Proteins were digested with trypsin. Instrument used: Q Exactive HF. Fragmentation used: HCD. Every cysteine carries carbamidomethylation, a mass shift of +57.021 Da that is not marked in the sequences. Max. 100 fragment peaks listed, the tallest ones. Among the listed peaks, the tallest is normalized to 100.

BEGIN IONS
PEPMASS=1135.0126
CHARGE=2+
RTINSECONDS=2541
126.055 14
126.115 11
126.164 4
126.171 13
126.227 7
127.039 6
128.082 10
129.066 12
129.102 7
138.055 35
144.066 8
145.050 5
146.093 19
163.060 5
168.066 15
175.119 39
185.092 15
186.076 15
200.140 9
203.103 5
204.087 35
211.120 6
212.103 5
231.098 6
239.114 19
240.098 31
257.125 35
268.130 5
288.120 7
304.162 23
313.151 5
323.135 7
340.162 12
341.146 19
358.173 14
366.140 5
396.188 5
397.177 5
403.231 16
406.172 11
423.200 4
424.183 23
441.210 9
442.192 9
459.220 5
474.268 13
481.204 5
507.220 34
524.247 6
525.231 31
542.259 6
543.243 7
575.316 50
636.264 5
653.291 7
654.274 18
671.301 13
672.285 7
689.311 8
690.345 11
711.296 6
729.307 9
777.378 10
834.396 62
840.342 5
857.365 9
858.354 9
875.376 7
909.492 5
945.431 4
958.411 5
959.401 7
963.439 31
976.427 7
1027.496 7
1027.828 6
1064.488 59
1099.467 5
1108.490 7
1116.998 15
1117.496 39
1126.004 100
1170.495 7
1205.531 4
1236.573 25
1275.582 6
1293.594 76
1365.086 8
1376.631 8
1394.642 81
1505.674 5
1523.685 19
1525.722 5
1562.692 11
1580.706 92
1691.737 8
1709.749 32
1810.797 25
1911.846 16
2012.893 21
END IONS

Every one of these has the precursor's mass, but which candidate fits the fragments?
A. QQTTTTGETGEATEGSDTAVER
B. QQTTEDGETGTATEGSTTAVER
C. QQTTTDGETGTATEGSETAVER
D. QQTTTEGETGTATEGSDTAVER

D - QQTTTEGETGTATEGSDTAVER.

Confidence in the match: 99%
Labelled peaks:
175.119,y1
304.162,y2
403.231,y3
474.268,y4
575.316,y5
690.345,y6
777.378,y7
834.396,y8
963.439,y9
1064.488,y10
1236.573,y12
1293.594,y13
1394.642,y14
1523.685,y15
1580.706,y16
1709.749,y17
1810.797,y18
1911.846,y19
2012.893,y20
257.125,b2
358.173,b3
459.220,b4
689.311,b6
875.376,b8
976.427,b9
1205.531,b12
945.431,y9-H2O
1275.582,y13-H2O
1376.631,y14-H2O
1505.674,y15-H2O
1562.692,y16-H2O
1691.737,y17-H2O
239.114,b2-H2O
240.098,b2-NH3
340.162,b3-H2O
341.146,b3-NH3
441.210,b4-H2O
442.192,b4-NH3
542.259,b5-H2O
543.243,b5-NH3
671.301,b6-H2O
672.285,b6-NH3
729.307,b7-NH3
857.365,b8-H2O
858.354,b8-NH3
958.411,b9-H2O
959.401,b9-NH3
1126.004,p-H2O(2+)
185.092,internal-TT-H2O
203.103,internal-TT
231.098,internal-TE
288.120,internal-TEG